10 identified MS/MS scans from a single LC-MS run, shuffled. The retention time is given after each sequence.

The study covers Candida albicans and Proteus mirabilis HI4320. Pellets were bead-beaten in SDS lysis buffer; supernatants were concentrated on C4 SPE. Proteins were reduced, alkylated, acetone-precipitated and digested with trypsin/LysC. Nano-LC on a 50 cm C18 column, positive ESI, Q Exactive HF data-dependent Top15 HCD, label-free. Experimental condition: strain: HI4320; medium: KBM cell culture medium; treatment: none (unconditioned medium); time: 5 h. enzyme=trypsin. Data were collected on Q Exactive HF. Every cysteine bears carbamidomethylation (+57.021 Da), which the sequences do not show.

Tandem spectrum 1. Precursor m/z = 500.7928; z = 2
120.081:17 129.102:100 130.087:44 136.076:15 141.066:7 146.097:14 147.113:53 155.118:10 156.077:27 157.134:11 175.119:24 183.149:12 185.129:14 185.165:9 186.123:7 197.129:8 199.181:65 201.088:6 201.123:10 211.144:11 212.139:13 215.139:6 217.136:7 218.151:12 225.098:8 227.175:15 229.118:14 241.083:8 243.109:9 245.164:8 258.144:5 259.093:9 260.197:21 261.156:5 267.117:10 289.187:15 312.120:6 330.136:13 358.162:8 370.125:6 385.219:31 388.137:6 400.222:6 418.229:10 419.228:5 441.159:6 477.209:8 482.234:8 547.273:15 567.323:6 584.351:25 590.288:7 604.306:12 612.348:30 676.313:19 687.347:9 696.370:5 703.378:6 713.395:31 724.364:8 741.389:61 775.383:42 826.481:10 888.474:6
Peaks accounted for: 147.113 [y1], 419.228 [y5], 547.273 [y6], 604.306 [y7], 703.378 [y8], 185.129 [b2], 129.102 [y1-H2O], 130.087 [y1-NH3], 186.123 [y2-H2O], 258.144 [y3-NH3], 400.222 [y9-NH3²⁺], 157.134 [a2]
Interpretation: IALVGQSGAGK (0.95)
Likely co-fragmented peptide: LIVEEEAAK, charge 2, m/z 501.28; its peaks: 218.151 [y2], 227.175 [b2], 289.187 [y3], 418.229 [y4], 676.313 [y6], 775.383 [y7], 888.474 [y8]
Retention time: 26.8 min

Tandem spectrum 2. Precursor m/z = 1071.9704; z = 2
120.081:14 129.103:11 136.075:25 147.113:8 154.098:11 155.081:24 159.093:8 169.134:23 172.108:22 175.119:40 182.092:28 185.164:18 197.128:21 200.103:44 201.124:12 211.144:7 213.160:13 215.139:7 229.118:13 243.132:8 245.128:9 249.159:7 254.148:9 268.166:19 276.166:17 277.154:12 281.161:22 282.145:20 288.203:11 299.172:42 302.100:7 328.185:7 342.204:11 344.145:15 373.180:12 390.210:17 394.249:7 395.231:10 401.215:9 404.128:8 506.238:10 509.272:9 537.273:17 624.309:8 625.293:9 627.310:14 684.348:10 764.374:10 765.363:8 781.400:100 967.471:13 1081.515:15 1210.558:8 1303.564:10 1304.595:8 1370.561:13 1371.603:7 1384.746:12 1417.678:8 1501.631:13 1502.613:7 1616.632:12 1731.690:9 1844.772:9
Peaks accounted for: 175.119 [y1], 276.166 [y2], 390.210 [y3], 537.273 [y4], 684.348 [y5], 781.400 [y6], 967.471 [y7], 1081.515 [y8], 1210.558 [y9], 1501.631 [y11], 1616.632 [y12], 1731.690 [y13], 1844.772 [y14], 200.103 [b2], 299.172 [b3], 373.180 [y3-NH3], 764.374 [y6-NH3], 182.092 [b2-H2O], 281.161 [b3-H2O], 282.145 [b3-NH3], 394.249 [b4-H2O], 395.231 [b4-NH3], 509.272 [b5-H2O], 624.309 [b6-H2O], 625.293 [b6-NH3], 172.108 [a2], 185.164 [int. VL-CO], 201.124 [int. LD-CO], 213.160 [int. VL], 229.118 [int. LD], 245.128 [int. PF], 328.185 [int. VLD], 344.145 [int. LDD], 506.238 [int. PFFN], 120.081 [imm. F], 159.093 [imm. W]
Interpretation: QAVLDDMCENWPFFNTR (0.99)
Retention time: 158.6 min

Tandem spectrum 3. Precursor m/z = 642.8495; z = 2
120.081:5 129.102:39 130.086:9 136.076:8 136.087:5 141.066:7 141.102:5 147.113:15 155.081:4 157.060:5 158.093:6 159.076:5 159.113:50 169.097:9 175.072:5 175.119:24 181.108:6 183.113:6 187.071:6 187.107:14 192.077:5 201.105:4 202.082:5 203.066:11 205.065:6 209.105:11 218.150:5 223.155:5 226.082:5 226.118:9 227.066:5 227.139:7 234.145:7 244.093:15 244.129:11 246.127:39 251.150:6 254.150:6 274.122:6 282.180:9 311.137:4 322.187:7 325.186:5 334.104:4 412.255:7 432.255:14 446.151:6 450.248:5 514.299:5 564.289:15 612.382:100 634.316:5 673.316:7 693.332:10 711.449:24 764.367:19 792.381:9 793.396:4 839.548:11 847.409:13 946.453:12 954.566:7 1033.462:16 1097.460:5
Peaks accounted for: 175.119 [y1], 612.382 [y6], 711.449 [y7], 839.548 [y8], 954.566 [y9], 203.066 [b2], 446.151 [b4], 673.316 [b6], 158.093 [y1-NH3], 175.072 [a2], 282.180 [int. PAI]
Interpretation: SDQDKVPAIVGR (0.99)
Likely co-fragmented peptide: SVGEM(ox)AENQFR, charge 2, m/z 642.29; its peaks: 187.107 [b2], 244.129 [b3], 322.187 [y2], 450.248 [y3], 564.289 [y4], 693.332 [y5], 764.367 [y6], 1097.460 [y9]
Retention time: 29.4 min

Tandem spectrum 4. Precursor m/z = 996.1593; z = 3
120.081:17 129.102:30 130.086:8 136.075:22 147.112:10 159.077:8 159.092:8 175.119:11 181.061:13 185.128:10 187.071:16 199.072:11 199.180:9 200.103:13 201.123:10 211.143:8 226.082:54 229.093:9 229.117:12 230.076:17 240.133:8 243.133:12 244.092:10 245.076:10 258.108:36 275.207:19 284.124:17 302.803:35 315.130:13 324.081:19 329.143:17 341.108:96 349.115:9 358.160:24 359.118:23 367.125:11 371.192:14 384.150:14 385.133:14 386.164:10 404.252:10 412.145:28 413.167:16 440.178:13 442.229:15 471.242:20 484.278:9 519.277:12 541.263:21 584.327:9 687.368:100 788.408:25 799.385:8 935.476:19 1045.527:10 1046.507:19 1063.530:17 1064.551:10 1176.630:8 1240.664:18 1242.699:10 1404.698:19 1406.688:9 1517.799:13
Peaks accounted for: 147.112 [y1], 275.207 [y2], 404.252 [y3], 519.277 [y4], 687.368 [y6], 788.408 [y7], 935.476 [y8], 1063.530 [y9], 1176.630 [y10], 1404.698 [y12], 1517.799 [y13], 244.092 [b2], 359.118 [b3], 129.102 [y1-H2O], 130.086 [y1-NH3], 1045.527 [y9-H2O], 1046.507 [y9-NH3], 226.082 [b2-H2O], 341.108 [b3-H2O], 412.145 [b4-H2O], 159.077 [int. DA-CO], 185.128 [int. AL], 187.071 [int. DA], 200.103 [int. AQ], 201.123 [int. LD-CO], 229.093 [int. NN], 229.117 [int. LD], 230.076 [int. ND], 243.133 [int. EL], 245.076 [int. DE], 258.108 [int. ADA], 284.124 [int. PAD], 315.130 [int. DAQ], 329.143 [int. ADAA], 358.160 [int. LDE], 371.192 [int. DAAL], 386.164 [int. DAQA], 413.167 [int. PADE], 471.242 [int. LLDE], 541.263 [int. PADEK], 120.081 [imm. F]
Interpretation: ENDAQADAALLDELINNIQFTPADEKK (0.99)
Retention time: 168.4 min

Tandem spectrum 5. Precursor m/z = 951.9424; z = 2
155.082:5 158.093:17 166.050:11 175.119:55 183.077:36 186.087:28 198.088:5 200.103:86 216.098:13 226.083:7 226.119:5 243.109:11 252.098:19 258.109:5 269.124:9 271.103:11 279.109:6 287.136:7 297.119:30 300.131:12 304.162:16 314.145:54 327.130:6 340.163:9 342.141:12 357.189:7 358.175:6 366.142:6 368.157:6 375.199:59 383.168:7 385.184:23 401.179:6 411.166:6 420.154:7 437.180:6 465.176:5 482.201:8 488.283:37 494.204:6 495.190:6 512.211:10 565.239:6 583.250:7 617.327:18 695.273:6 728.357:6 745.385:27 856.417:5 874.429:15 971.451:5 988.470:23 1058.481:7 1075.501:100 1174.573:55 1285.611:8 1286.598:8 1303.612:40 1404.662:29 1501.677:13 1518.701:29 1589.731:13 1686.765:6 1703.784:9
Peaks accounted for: 175.119 [y1], 304.162 [y2], 375.199 [y3], 488.283 [y4], 617.327 [y5], 745.385 [y6], 874.429 [y7], 988.470 [y8], 1075.501 [y9], 1174.573 [y10], 1303.612 [y11], 1404.662 [y12], 1518.701 [y13], 1589.731 [y14], 1703.784 [y15], 200.103 [b2], 314.145 [b3], 385.184 [b4], 158.093 [y1-NH3], 287.136 [y2-NH3], 357.189 [y3-H2O], 358.175 [y3-NH3], 728.357 [y6-NH3], 856.417 [y7-H2O], 971.451 [y8-NH3], 1058.481 [y9-NH3], 1285.611 [y11-H2O], 1286.598 [y11-NH3], 1501.677 [y13-NH3], 1686.765 [y15-NH3], 183.077 [b2-NH3], 297.119 [b3-NH3], 368.157 [b4-NH3], 482.201 [b5-NH3], 583.250 [b6-NH3], 186.087 [int. NA], 198.088 [int. NT-H2O], 216.098 [int. NT], 243.109 [int. QN], 258.109 [int. EQ], 300.131 [int. NAN], 401.179 [int. NANT]
Interpretation: AQNANTEVSNEQEIAER (0.99)
Retention time: 27.8 min

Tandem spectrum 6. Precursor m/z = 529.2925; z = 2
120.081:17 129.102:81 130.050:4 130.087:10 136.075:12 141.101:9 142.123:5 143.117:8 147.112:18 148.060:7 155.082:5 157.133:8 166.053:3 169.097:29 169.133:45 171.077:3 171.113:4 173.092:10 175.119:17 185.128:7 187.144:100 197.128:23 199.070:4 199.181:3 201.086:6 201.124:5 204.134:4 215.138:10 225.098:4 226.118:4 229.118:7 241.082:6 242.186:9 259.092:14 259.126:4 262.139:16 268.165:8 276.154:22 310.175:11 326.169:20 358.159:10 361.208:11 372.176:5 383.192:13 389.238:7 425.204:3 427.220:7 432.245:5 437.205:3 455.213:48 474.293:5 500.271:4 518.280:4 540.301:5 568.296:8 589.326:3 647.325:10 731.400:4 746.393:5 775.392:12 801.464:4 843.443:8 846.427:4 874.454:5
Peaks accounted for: 148.060 [y1], 276.154 [y2], 389.238 [y3], 518.280 [y4], 647.325 [y5], 746.393 [y6], 843.443 [y7], 215.138 [b2], 540.301 [b5], 130.050 [y1-H2O], 259.126 [y2-NH3], 500.271 [y4-H2O], 197.128 [b2-H2O], 187.144 [a2], 326.169 [int. PVE], 358.159 [int. VEE], 372.176 [int. EEI], 455.213 [int. PVEE], 568.296 [int. PVEEI]
Interpretation: TLPVEEIKE (0.99)
Retention time: 49.1 min

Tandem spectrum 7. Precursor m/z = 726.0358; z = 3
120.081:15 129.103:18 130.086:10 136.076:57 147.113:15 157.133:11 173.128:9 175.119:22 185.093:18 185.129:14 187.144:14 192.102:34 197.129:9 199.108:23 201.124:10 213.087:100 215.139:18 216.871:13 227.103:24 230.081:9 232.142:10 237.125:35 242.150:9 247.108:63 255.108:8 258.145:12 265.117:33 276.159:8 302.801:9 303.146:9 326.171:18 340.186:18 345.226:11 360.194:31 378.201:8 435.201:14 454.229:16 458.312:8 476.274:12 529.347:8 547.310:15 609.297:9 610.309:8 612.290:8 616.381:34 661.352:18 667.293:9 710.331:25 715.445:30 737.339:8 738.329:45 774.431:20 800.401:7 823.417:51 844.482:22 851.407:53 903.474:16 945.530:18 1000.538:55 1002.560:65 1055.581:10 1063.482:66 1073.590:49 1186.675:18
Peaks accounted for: 147.113 [y1], 276.159 [y2], 476.274 [y4], 547.310 [y5], 661.352 [y6], 774.431 [y7], 903.474 [y8], 1000.538 [y9], 435.201 [b3], 667.293 [b5], 738.329 [b6], 851.407 [b7], 1063.482 [b9], 129.103 [y1-H2O], 130.086 [y1-NH3], 258.145 [y2-H2O], 303.146 [b2-NH3], 710.331 [a6], 823.417 [a7], 326.171 [int. LPD], 340.186 [int. LPE], 454.229 [int. PELN], 136.076 [imm. Y]
Interpretation: YRDMTALPDLPELNASLEK (0.99)
Likely co-fragmented peptide: YTLAGTEVSALLGR, charge 2, m/z 725.90; its peaks: 175.119 [y1], 232.142 [y2], 265.117 [b2], 345.226 [y3], 378.201 [b3], 458.312 [y4], 529.347 [y5], 616.381 [y6], 715.445 [y7], 1002.560 [y10], 1073.590 [y11], 1186.675 [y12]
Retention time: 142.5 min

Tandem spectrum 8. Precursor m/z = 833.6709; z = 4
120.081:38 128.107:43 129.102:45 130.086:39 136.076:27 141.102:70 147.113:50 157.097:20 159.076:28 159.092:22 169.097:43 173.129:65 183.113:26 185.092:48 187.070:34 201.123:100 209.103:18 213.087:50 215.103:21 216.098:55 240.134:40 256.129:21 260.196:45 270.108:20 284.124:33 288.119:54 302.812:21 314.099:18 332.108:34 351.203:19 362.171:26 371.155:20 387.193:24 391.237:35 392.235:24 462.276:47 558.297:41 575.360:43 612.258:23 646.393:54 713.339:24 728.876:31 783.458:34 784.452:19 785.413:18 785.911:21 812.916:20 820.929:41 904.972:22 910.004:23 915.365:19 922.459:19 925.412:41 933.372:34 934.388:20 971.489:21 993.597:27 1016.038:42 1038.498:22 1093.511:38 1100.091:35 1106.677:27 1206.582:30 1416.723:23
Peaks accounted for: 147.113 [y1], 260.196 [y2], 391.237 [y3], 462.276 [y4], 575.360 [y5], 646.393 [y6], 783.458 [y7], 392.235 [y7²⁺], 993.597 [y9], 1106.677 [y10], 910.004 [y16²⁺], 1016.038 [y18²⁺], 1100.091 [y20²⁺], 201.123 [b2], 387.193 [b4], 933.372 [b9], 129.102 [y1-H2O], 130.086 [y1-NH3], 183.113 [b2-H2O], 240.134 [b3-H2O], 915.365 [b9-H2O], 173.129 [a2], 256.129 [int. SPA], 270.108 [int. TGE-H2O], 284.124 [int. APD], 288.119 [int. TGE], 314.099 [int. TDD-H2O], 332.108 [int. TDD], 713.339 [int. PDAWSR], 159.092 [imm. W]
Interpretation: VTGETNTDDLSPAPDAWSRPDIPLHALAMLK (0.99)
Retention time: 151.5 min

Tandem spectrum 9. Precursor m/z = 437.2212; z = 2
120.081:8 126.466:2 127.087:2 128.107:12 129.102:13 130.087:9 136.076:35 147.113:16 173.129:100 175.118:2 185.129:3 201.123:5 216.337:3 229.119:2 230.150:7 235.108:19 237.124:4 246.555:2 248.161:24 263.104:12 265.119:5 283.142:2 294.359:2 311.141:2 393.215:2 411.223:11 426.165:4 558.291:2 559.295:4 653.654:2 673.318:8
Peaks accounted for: 147.113 [y1], 248.161 [y2], 411.223 [y3], 558.291 [y4], 673.318 [y5], 201.123 [b2], 129.102 [y1-H2O], 130.087 [y1-NH3], 230.150 [y2-H2O], 393.215 [y3-H2O], 173.129 [a2], 229.119 [int. ID], 235.108 [int. DF-CO], 237.124 [int. YT-CO], 263.104 [int. DF], 265.119 [int. YT], 283.142 [int. FY-CO], 311.141 [int. FY], 426.165 [int. DFY], 120.081 [imm. F], 136.076 [imm. Y]
Interpretation: SIDFYTK (0.99)
Retention time: 40.9 min

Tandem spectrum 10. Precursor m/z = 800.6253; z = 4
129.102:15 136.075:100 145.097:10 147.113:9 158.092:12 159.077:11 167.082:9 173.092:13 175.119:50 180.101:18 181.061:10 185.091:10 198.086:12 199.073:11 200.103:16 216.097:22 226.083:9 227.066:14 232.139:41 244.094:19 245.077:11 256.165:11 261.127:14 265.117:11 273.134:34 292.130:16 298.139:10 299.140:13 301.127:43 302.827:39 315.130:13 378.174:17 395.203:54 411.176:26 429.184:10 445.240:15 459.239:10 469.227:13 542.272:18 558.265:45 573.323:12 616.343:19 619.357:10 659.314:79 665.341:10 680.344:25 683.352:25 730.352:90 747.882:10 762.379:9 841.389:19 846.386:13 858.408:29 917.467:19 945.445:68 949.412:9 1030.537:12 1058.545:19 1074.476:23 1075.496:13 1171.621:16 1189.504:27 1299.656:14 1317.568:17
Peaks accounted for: 175.119 [y1], 232.139 [y2], 395.203 [y3], 558.265 [y4], 659.314 [y5], 730.352 [y6], 858.408 [y7], 945.445 [y8], 1074.476 [y9], 1189.504 [y10], 1317.568 [y11], 261.127 [b2], 469.227 [b4], 683.352 [b6], 917.467 [b8], 459.239 [b8²⁺], 1030.537 [b9], 680.344 [b13²⁺], 158.092 [y1-NH3], 378.174 [y3-NH3], 841.389 [y7-NH3], 619.357 [b6-CH4SO], 665.341 [b6-H2O], 145.097 [int. TA-CO], 159.077 [int. AS], 173.092 [int. TA], 198.086 [int. SQ-H2O], 200.103 [int. AQ], 216.097 [int. SQ], 227.066 [int. DE-H2O], 244.094 [int. QD], 245.077 [int. DE], 265.117 [int. TY], 315.130 [int. AQD], 136.075 [imm. Y]
Interpretation: LM(ox)AHTLPHIASGNYSTTAQDESQATYYGR (0.99)
Retention time: 66.2 min